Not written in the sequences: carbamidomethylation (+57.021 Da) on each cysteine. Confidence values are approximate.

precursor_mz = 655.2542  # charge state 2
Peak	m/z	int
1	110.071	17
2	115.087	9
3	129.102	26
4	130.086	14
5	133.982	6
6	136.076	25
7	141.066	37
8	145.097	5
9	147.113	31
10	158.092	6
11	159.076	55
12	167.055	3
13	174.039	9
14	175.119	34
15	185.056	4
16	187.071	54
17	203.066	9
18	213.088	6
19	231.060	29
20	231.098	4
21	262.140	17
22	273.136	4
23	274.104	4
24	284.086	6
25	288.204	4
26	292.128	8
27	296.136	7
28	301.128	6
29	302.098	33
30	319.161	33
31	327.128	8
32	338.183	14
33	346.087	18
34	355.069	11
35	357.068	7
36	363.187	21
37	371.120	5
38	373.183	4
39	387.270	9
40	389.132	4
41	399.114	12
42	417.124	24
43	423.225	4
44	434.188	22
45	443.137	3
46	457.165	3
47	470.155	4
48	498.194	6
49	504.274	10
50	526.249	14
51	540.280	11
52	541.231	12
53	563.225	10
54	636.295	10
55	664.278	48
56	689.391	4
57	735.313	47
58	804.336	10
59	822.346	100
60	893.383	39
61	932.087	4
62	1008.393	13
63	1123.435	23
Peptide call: ADDDASATEDGDK (confidence 0.99)
Mods: none
Molecular formula: C49H76N14O28
Calculated mass: 1308.4953 Da
Error: -1.1 ppm
Intensity explained: 66%
Backbone bonds with an ion: 11 of 12
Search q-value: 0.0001
Protein's organism: Danio rerio
Measured neutral mass: 1308.494 Da
Annotation: 822.346 = y8; 159.076 = a2; 187.071 = b2; 664.278 = y6; 735.313 = y7; 893.383 = y9; 302.098 = b3; 319.161 = y3; 147.113 = y1; 231.060 = int(DD); 129.102 = y1-H2O; 417.124 = b4; 1123.435 = y11; 434.188 = y4; 346.087 = int(DDD); 262.140 = y2; 130.086 = y1-NH3; 399.114 = b4-H2O; 804.336 = y8-H2O; 563.225 = y5; 203.066 = int(DD-CO); 284.086 = b3-H2O; 213.088 = int(TE-H2O); 470.155 = b5-H2O; 274.104 = a3; 389.132 = a4; 231.098 = int(TE)

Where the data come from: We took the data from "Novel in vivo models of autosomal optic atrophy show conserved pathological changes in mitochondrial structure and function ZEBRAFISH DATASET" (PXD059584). The sample was sourced from Danio rerio. Proteins were subjected to digestion with trypsin. Tandem mass spectra were obtained on Q Exactive. Multiply charged fragments may be listed at their singly charged m/z, since the data were charge-deconvoluted.